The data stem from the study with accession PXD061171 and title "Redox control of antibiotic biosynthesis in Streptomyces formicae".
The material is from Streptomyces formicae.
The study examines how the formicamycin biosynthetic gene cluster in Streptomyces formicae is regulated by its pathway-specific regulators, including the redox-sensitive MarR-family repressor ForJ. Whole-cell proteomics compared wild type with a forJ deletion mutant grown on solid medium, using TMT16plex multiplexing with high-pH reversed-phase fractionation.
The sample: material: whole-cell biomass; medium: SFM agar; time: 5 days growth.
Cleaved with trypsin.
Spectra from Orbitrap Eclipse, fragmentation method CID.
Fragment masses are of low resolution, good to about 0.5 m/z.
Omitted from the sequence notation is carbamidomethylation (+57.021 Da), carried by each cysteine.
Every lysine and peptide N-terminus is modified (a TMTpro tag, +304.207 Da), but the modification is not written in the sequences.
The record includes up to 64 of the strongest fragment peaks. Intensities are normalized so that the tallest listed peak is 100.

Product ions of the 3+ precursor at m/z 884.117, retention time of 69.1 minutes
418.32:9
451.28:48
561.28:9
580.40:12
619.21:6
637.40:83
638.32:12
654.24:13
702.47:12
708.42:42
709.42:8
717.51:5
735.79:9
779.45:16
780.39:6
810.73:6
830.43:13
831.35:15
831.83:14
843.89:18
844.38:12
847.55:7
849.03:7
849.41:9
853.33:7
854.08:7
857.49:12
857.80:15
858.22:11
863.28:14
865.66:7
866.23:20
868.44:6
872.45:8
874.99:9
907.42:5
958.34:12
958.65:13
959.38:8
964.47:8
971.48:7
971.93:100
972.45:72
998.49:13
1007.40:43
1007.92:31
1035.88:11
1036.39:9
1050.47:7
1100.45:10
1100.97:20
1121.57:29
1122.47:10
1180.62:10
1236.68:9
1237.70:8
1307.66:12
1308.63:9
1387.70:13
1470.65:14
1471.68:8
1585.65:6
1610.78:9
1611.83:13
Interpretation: GPGSVQGAYWYDTGQAAGEK
Confidence: near certain, 99%
Lower-ranked matches: -
Mods: only the fixed ones
Chemical formula: C106[13C]14H178N26[15N]4O37
Explained intensity: 60%
Backbone bonds with an ion: 14 of 19
Protein: Uncharacterized protein (KY5_0722c, A0A291Q1W8)
Position in protein: 343-362
Species: Streptomyces formicae
Observed mass: 2649.329 Da
Residues the ladder does not order: G1-V5, G7-A8
Assigned peaks: 971.93 b16++, 637.40 y3, 451.28 y1, 1007.40 b17++, 708.42 y4, 1121.57 b9, 1100.97 b19++, 843.89 b13++, 779.45 y5, 1470.65 b11, 654.24 b10++, 958.65 b8, 830.43 b6, 998.49 b17-H2O++, 580.40 y2, 638.32 y3 iso1, 1307.66 b10, 702.47 b5, 1035.88 b18++, 1122.47 b9 iso1, 1180.62 y9, 1308.63 b10 iso1, 561.28 b9++, 735.79 b11++, 872.45 b14++, 709.42 y4 iso1, 1471.68 b11 iso1, 964.47 y7, 780.39 y5 iso1, 1585.65 b12, 907.42 y6